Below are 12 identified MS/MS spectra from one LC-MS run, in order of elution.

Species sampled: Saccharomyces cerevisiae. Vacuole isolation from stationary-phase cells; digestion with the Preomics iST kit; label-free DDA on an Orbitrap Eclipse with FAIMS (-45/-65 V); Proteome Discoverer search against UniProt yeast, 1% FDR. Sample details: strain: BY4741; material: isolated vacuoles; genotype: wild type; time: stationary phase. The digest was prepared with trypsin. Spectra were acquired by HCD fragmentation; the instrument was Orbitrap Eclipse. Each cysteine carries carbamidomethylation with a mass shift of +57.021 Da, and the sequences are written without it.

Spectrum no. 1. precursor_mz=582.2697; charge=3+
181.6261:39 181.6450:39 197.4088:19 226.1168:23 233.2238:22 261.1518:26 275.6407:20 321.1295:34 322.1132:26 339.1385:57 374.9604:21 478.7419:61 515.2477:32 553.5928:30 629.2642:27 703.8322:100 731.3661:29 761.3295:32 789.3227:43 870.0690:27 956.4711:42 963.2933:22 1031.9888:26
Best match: SNHPSEHPQQDLNNK
Probability: 90%
Other contenders: -
Modifications: none; Intensity explained: 63%; Termini: one end was not made by the enzyme
Fragment ions:
703.83  y12^2
478.74  y8^2
339.14  b3
789.32  b7
956.47  y8
321.13  b3-H2O
761.33  a7
731.37  y6
629.26  b11^2
322.11  b3-NH3
261.15  y2
226.12  internal PQ

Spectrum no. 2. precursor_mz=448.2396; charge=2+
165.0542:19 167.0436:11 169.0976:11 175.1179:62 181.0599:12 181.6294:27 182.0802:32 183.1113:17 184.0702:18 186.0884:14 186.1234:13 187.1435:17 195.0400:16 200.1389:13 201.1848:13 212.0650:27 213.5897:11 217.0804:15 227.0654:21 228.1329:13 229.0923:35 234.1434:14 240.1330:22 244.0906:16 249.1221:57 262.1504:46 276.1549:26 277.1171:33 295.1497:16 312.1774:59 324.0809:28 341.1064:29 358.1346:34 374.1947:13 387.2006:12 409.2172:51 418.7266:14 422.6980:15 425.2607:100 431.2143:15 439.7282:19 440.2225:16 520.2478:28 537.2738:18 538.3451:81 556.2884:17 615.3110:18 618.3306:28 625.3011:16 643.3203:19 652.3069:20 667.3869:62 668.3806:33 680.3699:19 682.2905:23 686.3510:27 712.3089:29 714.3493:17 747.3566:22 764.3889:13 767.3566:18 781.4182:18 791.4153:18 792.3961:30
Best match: NNELLHR
Probability: 99%
Other contenders: -
Modifications: none; Intensity explained: 32%; Termini: one end was not made by the enzyme
Fragment ions:
425.26  y3
538.35  y4
175.12  y1
667.39  y5
312.18  y2
229.09  b2
358.13  b3
341.11  b3-NH3
212.07  b2-NH3
439.73  prec-NH3^2
295.15  y2-NH3

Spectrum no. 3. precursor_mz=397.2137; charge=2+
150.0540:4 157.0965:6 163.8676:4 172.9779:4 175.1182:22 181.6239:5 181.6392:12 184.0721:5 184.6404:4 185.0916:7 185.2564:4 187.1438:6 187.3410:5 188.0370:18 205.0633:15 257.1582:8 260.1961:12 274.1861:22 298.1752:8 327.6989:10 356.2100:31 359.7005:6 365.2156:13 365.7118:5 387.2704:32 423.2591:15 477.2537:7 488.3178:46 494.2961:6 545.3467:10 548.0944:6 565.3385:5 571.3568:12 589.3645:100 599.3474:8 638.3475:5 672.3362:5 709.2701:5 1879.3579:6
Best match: GM[Oxidation]TTIVR
Probability: 99%
Other contenders: -
Modifications: oxidation on M2; Intensity explained: 55%; Termini: one end was not made by the enzyme
Fragment ions:
589.36  y5
488.32  y4
387.27  y3
175.12  y1
274.19  y2
205.06  b2
365.22  prec-CH4SO^2
571.36  y5-H2O
257.16  y2-NH3
359.70  y6-H2O^2

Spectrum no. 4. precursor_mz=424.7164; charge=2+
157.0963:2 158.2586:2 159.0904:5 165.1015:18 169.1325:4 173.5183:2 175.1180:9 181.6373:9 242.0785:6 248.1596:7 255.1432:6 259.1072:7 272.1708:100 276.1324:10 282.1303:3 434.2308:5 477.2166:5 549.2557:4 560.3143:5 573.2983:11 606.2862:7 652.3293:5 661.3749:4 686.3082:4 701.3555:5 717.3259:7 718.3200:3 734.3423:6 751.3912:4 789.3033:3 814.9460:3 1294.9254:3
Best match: FQSVDPR
Probability: 95%
Other contenders: -
Modifications: none; Intensity explained: 54%; Termini: one end was not made by the enzyme
Fragment ions:
272.17  y2
573.30  y5
276.13  b2
175.12  y1
259.11  b2-NH3
255.14  y2-NH3
701.36  y6

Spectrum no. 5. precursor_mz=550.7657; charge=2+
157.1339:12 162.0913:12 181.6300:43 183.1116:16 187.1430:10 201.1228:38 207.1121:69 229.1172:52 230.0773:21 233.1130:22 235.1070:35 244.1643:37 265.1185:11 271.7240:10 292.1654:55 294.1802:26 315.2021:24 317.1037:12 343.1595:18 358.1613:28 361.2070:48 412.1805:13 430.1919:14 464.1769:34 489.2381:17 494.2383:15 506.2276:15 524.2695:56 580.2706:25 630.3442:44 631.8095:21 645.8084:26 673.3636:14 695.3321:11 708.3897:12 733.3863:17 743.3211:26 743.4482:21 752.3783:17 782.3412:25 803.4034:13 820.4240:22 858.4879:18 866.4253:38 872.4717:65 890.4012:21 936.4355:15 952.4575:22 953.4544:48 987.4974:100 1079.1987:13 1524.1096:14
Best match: FSNDIYKVD
Probability: 99%
Other contenders: -
Modifications: none; Intensity explained: 29%; Termini: one end was not made by the enzyme
Fragment ions:
207.11  a2
524.27  y4
361.21  y3
953.45  y8
866.43  y7
235.11  b2
464.18  b4
233.11  y2
343.16  internal NDI
752.38  y6
936.44  y8-NH3
430.19  internal SNDI

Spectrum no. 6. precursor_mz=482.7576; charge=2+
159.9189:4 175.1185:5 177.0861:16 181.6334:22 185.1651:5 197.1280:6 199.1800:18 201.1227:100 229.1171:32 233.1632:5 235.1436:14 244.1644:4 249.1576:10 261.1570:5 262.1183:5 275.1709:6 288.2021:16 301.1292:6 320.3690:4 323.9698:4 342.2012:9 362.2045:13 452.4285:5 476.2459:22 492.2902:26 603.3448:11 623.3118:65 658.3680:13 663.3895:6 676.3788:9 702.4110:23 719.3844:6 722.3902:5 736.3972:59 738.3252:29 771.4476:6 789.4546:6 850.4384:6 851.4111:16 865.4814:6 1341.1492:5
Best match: DLLFNSQK
Probability: 99%
Other contenders: -
Modifications: none; Intensity explained: 51%; Termini: one end was not made by the enzyme
Fragment ions:
201.12  a2
623.31  y5
736.40  y6
229.12  b2
476.25  y4
362.20  y3
342.20  b3
275.17  y2
233.16  internal LF-CO
262.12  internal FN
261.16  internal LF

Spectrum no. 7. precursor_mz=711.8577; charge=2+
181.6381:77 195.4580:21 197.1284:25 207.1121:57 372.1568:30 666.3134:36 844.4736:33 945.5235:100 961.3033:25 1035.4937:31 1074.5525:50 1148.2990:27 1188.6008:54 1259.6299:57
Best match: YANETENDILLK
Probability: 90%
Other contenders: -
Modifications: none; Intensity explained: 56%; Termini: one end was not made by the enzyme
Fragment ions:
945.52  y8
207.11  a2
1259.63  y11
1188.60  y10
1074.55  y9
844.47  y7

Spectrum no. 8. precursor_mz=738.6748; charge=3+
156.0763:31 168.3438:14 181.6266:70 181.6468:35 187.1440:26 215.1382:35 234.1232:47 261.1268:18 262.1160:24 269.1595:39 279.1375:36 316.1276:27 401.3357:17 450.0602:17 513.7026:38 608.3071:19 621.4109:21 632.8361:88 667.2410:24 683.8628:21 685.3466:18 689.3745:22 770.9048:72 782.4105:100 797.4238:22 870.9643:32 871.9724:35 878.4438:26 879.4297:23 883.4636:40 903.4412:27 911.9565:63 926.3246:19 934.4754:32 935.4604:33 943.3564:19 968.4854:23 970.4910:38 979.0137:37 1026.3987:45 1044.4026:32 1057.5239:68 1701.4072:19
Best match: NFM[Oxidation]GNSFETISSTGSNAAIIH
Probability: 99%
Other contenders: -
Modifications: oxidation on M3; Intensity explained: 37%; Termini: one end was not made by the enzyme
Fragment ions:
782.41  y8
1057.52  y11
234.12  a2
1026.40  b9-H2O
883.46  y9
269.16  y2
970.49  y10
1044.40  b9
156.08  y1
903.44  y18^2
667.24  b6
262.12  b2
943.36  b8
926.32  b8-NH3

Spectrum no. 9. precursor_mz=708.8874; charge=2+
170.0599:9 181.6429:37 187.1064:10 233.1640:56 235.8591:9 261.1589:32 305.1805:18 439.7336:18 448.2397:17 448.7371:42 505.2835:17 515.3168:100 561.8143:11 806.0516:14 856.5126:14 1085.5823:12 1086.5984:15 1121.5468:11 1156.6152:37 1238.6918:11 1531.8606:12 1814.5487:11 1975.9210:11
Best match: LFADNDLIPISAK
Probability: 90%
Other contenders: -
Modifications: none; Intensity explained: 51%; Termini: one end was not made by the enzyme
Fragment ions:
515.32  y5
233.16  a2
1156.62  y11
261.16  b2
305.18  y3
856.51  y8
1085.58  y10

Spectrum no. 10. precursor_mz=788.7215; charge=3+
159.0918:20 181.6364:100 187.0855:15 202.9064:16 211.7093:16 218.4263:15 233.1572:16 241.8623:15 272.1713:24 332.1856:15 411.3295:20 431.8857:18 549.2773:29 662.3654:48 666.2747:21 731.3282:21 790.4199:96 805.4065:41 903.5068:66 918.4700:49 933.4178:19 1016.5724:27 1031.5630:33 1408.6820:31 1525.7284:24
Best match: QTFHQQYWDNLLQLNYPR
Probability: 90%
Other contenders: -
Modifications: none; Intensity explained: 47%; Termini: one end was not made by the enzyme
Fragment ions:
790.42  y6
903.51  y7
662.37  y5
549.28  y4
1016.57  y8
272.17  y2
666.27  b10-NH3^2
731.33  b11^2
159.09  imm(W)
933.42  b7

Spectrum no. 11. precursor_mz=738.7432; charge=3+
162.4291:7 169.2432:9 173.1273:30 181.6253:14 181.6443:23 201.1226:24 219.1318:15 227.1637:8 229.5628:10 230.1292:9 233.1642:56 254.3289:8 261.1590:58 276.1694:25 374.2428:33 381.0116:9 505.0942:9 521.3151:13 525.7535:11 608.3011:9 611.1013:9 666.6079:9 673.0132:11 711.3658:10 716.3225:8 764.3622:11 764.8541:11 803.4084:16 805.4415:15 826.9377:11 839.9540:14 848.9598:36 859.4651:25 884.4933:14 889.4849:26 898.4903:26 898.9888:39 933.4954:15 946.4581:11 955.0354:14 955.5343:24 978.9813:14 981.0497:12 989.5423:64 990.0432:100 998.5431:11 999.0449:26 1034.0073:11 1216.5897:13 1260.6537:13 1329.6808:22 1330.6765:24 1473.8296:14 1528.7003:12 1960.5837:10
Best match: LFIFKPNSPSILDHSVISIS
Probability: 90%
Other contenders: -
Modifications: none; Intensity explained: 57%; Termini: one end was not made by the enzyme
Fragment ions:
990.04  b18-NH3^2
989.54  b18-H2O^2
261.16  b2
233.16  a2
898.99  b16^2 13C
848.96  b15^2
374.24  b3
889.48  b16-H2O^2
999.04  b18^2 13C
898.49  b16^2
276.17  internal FK
955.53  b17^2 13C
201.12  y2-H2O
219.13  y2
805.44  b14^2
955.04  b17^2
839.95  b15-H2O^2
521.32  b4
998.54  b18^2

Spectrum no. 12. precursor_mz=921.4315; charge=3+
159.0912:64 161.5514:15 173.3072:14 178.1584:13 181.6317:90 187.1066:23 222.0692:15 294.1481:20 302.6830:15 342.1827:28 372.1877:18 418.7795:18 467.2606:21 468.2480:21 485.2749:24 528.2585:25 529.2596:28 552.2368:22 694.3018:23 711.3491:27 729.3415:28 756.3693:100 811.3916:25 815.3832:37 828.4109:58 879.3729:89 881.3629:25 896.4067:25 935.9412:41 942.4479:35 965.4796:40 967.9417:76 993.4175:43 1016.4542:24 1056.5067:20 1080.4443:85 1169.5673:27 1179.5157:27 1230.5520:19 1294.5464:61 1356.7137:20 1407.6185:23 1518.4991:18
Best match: SVANIEDVPPFWLDVSNPTEEEM[Oxidation]K
Probability: 99%
Other contenders: -
Modifications: oxidation on M23; Intensity explained: 67%; Termini: one end was not made by the enzyme
Fragment ions:
756.37  internal PPFWLD
879.37  y7
1080.44  y9
967.94  y16^2
159.09  imm(W)
1294.55  y11
828.41  b8
993.42  y8
935.94  y16-CH4SO^2
342.18  internal PPF
729.34  b7
1179.52  y10
1169.57  b11
811.39  b8-NH3
528.26  internal PPFW
485.27  b5
1016.45  y9-CH4SO
1407.62  y12
187.11  b2
552.24  y4
468.25  b5-NH3
467.26  b5-H2O
294.15  y2
1230.55  y11-CH4SO
372.19  b4